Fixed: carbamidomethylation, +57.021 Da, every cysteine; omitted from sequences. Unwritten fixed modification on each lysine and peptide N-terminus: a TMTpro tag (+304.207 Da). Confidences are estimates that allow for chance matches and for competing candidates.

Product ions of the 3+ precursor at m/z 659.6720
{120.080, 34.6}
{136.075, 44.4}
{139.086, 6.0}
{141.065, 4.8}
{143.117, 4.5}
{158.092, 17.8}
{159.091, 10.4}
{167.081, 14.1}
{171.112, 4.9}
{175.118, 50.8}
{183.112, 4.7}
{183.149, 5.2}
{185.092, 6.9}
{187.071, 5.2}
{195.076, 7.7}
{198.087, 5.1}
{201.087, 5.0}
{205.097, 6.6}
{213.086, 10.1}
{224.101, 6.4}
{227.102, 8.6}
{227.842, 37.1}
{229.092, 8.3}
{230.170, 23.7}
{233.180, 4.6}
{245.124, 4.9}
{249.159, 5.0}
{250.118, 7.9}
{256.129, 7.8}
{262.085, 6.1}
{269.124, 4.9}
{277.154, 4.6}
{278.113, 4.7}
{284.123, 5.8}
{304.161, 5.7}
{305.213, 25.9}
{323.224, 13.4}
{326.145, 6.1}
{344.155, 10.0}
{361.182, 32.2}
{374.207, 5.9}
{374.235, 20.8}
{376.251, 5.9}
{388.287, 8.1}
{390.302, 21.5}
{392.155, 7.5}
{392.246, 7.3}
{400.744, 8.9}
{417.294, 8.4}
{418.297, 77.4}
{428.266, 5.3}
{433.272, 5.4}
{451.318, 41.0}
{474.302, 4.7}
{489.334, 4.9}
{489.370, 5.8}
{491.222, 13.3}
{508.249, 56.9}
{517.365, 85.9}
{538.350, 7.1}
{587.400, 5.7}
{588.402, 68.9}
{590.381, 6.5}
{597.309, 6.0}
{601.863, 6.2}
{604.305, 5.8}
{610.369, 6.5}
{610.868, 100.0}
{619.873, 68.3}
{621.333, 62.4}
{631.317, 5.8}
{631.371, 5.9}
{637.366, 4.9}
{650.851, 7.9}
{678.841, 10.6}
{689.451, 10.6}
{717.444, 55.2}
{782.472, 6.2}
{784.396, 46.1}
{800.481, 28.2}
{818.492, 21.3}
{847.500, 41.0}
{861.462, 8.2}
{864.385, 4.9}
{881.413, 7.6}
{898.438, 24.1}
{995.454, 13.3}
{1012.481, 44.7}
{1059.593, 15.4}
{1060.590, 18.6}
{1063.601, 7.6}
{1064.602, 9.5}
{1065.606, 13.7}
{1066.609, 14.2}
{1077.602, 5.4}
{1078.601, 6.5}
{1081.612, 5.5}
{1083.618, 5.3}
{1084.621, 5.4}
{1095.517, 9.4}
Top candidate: IVAETM[+15.9949]NNYLFGER - almost certain
Modified residues: oxidation on M6 | Chemical formula: C81[13C]7H138N20[15N]2O27S | Error: -2.8 ppm | Matched intensity: 56% | Bond coverage: 13 of 13 | Protein match: MKI67 FHA domain-interacting nucleolar phosphoprotein (NIFK, Q9BYG3) | Organism: Homo sapiens | Measured neutral mass: 1975.994 Da
Interpreted peaks: 120.080 = imm F, 136.075 = imm Y, 143.117 = internal-VA-CO, 158.092 = y1-NH3, 171.112 = internal-VA, 175.118 = y1, 187.071 = internal-GE, 201.087 = internal-AE, 205.097 = internal-FG, 229.092 = internal-NN, 249.159 = internal-YL-CO, 250.118 = internal-NY-CO, 262.085 = internal-M[+15.9949]N, 277.154 = internal-YL, 278.113 = internal-NY, 304.161 = y2, 305.213 = whole tag, 344.155 = y3-NH3, 361.182 = y3, 390.302 = a1, 392.155 = internal-NNY, 418.297 = b1, 489.370 = a2, 491.222 = y4-NH3, 508.249 = y4, 517.365 = b2, 588.402 = b3, 604.305 = y5-NH3, 621.333 = y5, 689.451 = a4, 717.444 = b4, 784.396 = y6, 800.481 = b5-H2O, 818.492 = b5, 881.413 = y7-NH3, 898.438 = y7, 995.454 = y8-NH3, 1012.481 = y8, 1095.517 = y9-CH4SO

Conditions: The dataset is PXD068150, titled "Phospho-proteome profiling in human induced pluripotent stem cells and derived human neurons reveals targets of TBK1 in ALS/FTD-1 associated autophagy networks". Organism of origin: Homo sapiens. Sample conditions: method: TMTpro 18-plex, Orbitrap HCD MS2. The proteins were cleaved with trypsin. Fragmentation was done with HCD.